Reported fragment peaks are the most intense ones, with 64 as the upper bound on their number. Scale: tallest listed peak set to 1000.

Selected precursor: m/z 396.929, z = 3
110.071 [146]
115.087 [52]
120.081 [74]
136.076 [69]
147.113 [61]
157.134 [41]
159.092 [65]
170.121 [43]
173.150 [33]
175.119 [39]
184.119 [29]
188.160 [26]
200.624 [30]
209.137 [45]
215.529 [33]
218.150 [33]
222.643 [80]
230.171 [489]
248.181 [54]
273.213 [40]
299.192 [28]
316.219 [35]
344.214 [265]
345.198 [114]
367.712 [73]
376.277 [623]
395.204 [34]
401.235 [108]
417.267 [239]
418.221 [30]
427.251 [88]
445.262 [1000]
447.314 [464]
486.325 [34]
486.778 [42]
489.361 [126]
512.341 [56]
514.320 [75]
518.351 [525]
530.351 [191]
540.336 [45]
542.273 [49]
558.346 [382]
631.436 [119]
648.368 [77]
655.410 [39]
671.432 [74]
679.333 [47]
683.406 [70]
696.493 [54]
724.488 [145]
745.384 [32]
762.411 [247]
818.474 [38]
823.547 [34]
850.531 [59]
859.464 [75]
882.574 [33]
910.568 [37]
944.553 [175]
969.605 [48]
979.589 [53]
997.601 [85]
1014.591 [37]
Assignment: (+229.16)-NTLLAAK(+229.16)
Estimated confidence: possible
Other contenders: (+229.16)-NTIIAAK(+229.16), possible
The I/L forms fit the peaks equally well.
Measured neutral mass: 1187.765 Da
Ions assigned, taking the likeliest candidate: 230.171: whole tag; 316.219: y4++; 344.214: b1; 376.277: y1; 417.267: a2; 427.251: b2-H2O; 445.262: b2; 447.314: y2; 518.351: y3; 530.351: a3; 540.336: b3-H2O; 558.346: b3; 631.436: y4; 671.432: b4

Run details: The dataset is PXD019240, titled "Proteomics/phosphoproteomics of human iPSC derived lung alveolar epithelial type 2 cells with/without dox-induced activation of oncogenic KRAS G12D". Sample organism: Homo sapiens. The sample: strain: iPSC line with NKX2-1 GFP and SFTPC tdTomato reporters; material: iPSC-derived alveolar epithelial type 2 cells; genotype: doxycycline-inducible KRAS G12D in AAVS1; extract: whole proteome; tmt mix: doxycycline vs vehicle. enzyme=trypsin. Measurements were performed with Q Exactive HF-X as the instrument. Note that fragments of known charge are reported as if singly charged.